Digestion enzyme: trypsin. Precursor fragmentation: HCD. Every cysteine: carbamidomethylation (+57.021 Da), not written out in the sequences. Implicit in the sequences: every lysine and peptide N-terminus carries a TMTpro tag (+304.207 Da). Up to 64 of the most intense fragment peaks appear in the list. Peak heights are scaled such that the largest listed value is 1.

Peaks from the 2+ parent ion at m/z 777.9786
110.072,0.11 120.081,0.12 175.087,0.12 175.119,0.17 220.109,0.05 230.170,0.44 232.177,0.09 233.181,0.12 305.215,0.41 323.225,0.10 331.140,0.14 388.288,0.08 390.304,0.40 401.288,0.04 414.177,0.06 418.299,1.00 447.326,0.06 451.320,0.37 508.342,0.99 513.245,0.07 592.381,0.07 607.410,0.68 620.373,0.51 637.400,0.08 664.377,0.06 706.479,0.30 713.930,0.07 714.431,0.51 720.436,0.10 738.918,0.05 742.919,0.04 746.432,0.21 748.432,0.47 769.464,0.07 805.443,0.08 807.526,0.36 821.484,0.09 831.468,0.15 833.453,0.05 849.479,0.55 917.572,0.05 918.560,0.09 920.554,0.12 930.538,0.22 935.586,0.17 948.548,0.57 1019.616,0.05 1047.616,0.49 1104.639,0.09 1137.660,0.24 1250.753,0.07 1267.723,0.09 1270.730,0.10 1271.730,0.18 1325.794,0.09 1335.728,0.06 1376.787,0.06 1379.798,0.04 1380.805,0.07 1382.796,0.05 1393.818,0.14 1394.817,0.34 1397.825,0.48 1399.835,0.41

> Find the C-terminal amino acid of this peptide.
The residue is lysine (K).

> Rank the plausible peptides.
LW[Oxidation]QTVVGK (90%)

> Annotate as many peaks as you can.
{"b1": 418.30, "y2": 508.34, "y3": 607.41, "b5": 948.55, "b4": 849.48, "b2": 620.37, "b6": 1047.62, "b3": 748.43, "intact tag": 305.22, "a1": 390.30, "y1": 451.32, "y5": 807.53, "y4": 706.48, "y7": 1137.66, "b5-H2O": 930.54, "y6": 935.59, "b4-H2O": 831.47, "W[Oxidation]Q internal": 331.14, "a5": 920.55, "a3": 720.44, "y6-NH3": 918.56, "b7": 1104.64, "a4": 821.48, "a2": 592.38, "prec-NH3^2+": 769.46, "a6": 1019.62, "y6-H2O": 917.57}